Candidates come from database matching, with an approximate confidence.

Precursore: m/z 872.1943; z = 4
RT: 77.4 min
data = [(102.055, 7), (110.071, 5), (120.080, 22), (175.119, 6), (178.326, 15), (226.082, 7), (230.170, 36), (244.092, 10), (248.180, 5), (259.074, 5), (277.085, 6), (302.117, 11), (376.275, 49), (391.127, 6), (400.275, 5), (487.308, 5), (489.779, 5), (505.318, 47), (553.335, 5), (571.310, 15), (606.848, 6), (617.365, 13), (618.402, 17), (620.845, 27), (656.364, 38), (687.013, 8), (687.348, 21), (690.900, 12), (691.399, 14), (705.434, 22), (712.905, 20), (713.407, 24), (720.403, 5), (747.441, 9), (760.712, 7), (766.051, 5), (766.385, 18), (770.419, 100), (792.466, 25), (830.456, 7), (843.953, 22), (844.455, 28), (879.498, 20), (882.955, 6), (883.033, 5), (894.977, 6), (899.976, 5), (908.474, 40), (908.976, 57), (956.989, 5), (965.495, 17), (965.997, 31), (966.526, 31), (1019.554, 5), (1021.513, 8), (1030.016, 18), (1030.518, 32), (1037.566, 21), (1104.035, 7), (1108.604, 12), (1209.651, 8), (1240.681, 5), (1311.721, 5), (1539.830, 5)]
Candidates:
1. [TMT6plex]-EK[TMT6plex]LC[Methylthio]YVALDFENEM[Oxidation]ATAASSSSLEK[TMT6plex] | high, 98%
PTMs: a TMT 6/10/11-plex tag on the N-terminus, a TMT 6/10/11-plex tag on K2, methylthio (MMTS) blocking on C4, oxidation on M14 and a TMT 6/10/11-plex tag on K25 | Calculated monoisotopic mass: 3484.7384 Da | Precursor mass error: +2.8 ppm | Residues the ladder does not order: E1-C4, M14-A15
Ions assigned:
* 102.06 = imm. E
* 120.08 = imm. F
* 226.08 = int(EN-H2O)
* 230.17 = whole tag
* 244.09 = int(EN)
* 259.07 = int(EM[Oxidation]-H2O)
* 277.09 = int(EM[Oxidation])
* 376.28 = y1
* 391.13 = int(NEM[Oxidation])
* 487.31 = y2-H2O
* 489.78 = b4++
* 505.32 = y2
* 571.31 = b5++
* 618.40 = y3
* 620.85 = b6++
* 656.36 = b7++
* 705.43 = y4
* 712.91 = b8++
* 713.41 = b8++ M+1
* 770.42 = b9++
* 792.47 = y5
* 843.95 = b10++
* 844.46 = b10++ M+1
* 879.50 = y6
* 908.47 = b11++
* 908.98 = b11++ M+1
* 956.99 = b12-NH3++
* 965.50 = b12++
* 966.00 = b12++ M+1
* 966.53 = y7
* 1019.55 = y8-H2O
* 1021.51 = b13-NH3++
* 1030.02 = b13++
* 1030.52 = b13++ M+1
* 1037.57 = y8
* 1108.60 = y9
* 1209.65 = y10
* 1240.68 = b6
* 1311.72 = b7
* 1539.83 = b9

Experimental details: The origin of the sample is Mus musculus. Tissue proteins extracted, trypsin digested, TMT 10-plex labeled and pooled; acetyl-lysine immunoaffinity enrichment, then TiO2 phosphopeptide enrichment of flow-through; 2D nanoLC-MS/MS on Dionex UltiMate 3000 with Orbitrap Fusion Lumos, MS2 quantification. Sample details: strain: C57BL/6J; material: quadriceps muscle; extract: TiO2 phosphopeptide enrichment (acetyl-lysine flow-through); sex: female; mixed groups: young, aged, aged + Corylin, pooled reference. Enzymatic digestion was performed using trypsin. Source instrument: Orbitrap Fusion Lumos.